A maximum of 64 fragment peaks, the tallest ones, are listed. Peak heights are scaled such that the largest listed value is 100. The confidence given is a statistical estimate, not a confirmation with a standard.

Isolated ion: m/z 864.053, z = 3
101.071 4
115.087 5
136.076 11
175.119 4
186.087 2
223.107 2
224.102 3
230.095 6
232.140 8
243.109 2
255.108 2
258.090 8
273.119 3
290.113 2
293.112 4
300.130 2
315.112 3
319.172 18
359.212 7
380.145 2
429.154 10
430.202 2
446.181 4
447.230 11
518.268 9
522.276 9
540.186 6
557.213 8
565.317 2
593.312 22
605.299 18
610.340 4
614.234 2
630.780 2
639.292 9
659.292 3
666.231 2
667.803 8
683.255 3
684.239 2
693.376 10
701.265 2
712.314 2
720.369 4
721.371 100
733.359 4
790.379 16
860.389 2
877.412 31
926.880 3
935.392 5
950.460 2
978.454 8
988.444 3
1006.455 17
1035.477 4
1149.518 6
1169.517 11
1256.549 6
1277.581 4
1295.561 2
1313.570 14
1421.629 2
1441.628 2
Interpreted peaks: y1 +R 175.119; y2 +G 232.140; y3 +S 319.172; y4 +Q 447.230; y5 +A 518.268; y6 +S 605.299; y7 +Q 733.359; y8 +G 790.379; y9 +S 877.412; y10 +E 1006.455; y11 +Y 1169.517; y12 +S 1256.549; y13 +G 1313.570; y14 +Q 1441.628; y18^2+ 935.392; b1 +(tmt)-E 359.212; b2 +Y 522.276; b3 +A 593.312; b4 +Q 721.371; b6 +PC(cam) 978.454; b7 +G 1035.477; b8 +N 1149.518; b9 +Q 1277.581; b11 +GS 1421.629; y4-NH3 430.202; y9-NH3 860.389; y10-H2O 988.444; y13-H2O 1295.561; y14-H2O^2+ 712.314; y18-NH3^2+ 926.880; a3 565.317; a4 693.376; a6 950.460; int. QG 186.087; int. PC(cam)-CO 230.095; int. NQ 243.109; int. QGS-H2O 255.108; int. PC(cam) 258.090; int. QGS 273.119; int. YE 293.112; int. GNQ 300.130; int. PC(cam)G 315.112; int. SYE 380.145; int. PC(cam)GN 429.154; int. PC(cam)GNQ 557.213; int. PC(cam)GNQG 614.234; imm Q 101.071; imm Y 136.076
Call: (tmt)-EYAQPC(cam)GNQGSYESGQSAQSGR, high, 99%
Mods: a TMT 6/10/11-plex tag on the N-terminus and carbamidomethylation on C6
Molecular formula: C102[13C]4H161N32[15N]O41S
Calculated mass: 2589.1353 Da
Cleavages seen: 20 of 21
Residues the ladder does not order: P5-C6

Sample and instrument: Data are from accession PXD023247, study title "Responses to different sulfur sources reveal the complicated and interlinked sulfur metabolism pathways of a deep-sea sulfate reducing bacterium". Species: Oceanidesulfovibrio marinus. Experimental condition: run type: fraction series; strain: CS1; material: cells. The peptides come from proteins digested with trypsin. Mass spectrometer: Q Exactive Plus. Fragmentation method: HCD.